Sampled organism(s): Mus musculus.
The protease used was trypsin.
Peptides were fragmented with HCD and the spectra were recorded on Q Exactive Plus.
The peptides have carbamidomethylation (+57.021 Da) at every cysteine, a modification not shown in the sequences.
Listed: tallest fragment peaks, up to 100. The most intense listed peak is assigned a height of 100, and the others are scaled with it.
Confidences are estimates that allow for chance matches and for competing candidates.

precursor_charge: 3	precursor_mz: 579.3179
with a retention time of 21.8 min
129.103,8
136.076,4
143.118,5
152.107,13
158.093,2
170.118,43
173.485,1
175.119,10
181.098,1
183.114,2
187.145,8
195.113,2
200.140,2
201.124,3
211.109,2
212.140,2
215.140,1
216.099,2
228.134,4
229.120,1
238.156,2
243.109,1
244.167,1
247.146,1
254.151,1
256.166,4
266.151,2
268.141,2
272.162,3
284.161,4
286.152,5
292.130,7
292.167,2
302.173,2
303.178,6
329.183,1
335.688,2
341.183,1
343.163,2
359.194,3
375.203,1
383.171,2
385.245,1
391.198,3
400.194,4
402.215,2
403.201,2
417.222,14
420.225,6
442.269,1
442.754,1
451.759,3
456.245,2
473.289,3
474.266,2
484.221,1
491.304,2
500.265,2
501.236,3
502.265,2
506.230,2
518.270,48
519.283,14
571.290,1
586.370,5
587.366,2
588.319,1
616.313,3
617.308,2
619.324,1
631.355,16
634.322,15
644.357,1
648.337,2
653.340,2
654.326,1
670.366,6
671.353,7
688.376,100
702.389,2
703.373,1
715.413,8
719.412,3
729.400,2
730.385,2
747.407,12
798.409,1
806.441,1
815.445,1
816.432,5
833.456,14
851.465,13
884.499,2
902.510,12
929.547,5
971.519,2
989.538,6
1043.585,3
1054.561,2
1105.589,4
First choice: KYQVDLSK[hydroxyisobutyryl]GLTNQR
Conf.: 90%
Also possible: nothing close
Modified residues: hydroxyisobutyrylation on K8; Formula: C75H126N22O25; Precursor error: +3.1 ppm; Matched intensity: 66%; Bond coverage: 11 of 13; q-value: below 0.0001; Protein: Sodium/potassium-transporting ATPase subunit alpha-2 (Atp1a2, Q6PIE5); Location: 52-65; Precursor neutral mass: 1734.932 Da; Residues the ladder does not order: K1-Y2, V4-D5
Fragment matches:
688.376  y6
518.270  y4
631.355  y5
634.322  b5
417.222  y3
747.407  b6
902.510  y7
175.119  y1
187.145  int. LT-CO
671.353  y6-NH3
292.130  int. YQ
989.538  y8
420.225  b3
670.366  y6-H2O
303.178  y2
816.432  b7-H2O
286.152  y2-NH3
400.194  y3-NH3
136.076  immonium Y
1105.589  b9
228.134  int. QV
284.161  int. SK[hydroxyisobutyryl]-H2O
616.313  b5-H2O
201.124  int. LS
272.162  int. K[hydroxyisobutyryl]G
719.412  a6
451.759  y7++
391.198  int. YQV
359.194  int. SK[hydroxyisobutyryl]G
343.163  int. QVD
456.245  int. QVDL
502.265  b4-NH3
302.173  int. SK[hydroxyisobutyryl]
183.114  int. LS-H2O
730.385  b6-NH3
729.400  b6-H2O
292.167  b2
335.688  y6-H2O++
216.099  int. TN
403.201  b3-NH3
158.093  y1-NH3
402.215  b3-H2O
500.265  y4-H2O
506.230  int. YQVD
884.499  y7-H2O
200.140  int. QV-CO
215.140  int. LT
244.167  int. K[hydroxyisobutyryl]G-CO
341.183  int. SK[hydroxyisobutyryl]G-H2O
243.109  int. NQ
229.120  int. DL
329.183  int. LTN
385.245  int. K[hydroxyisobutyryl]GL
442.754  y7-H2O++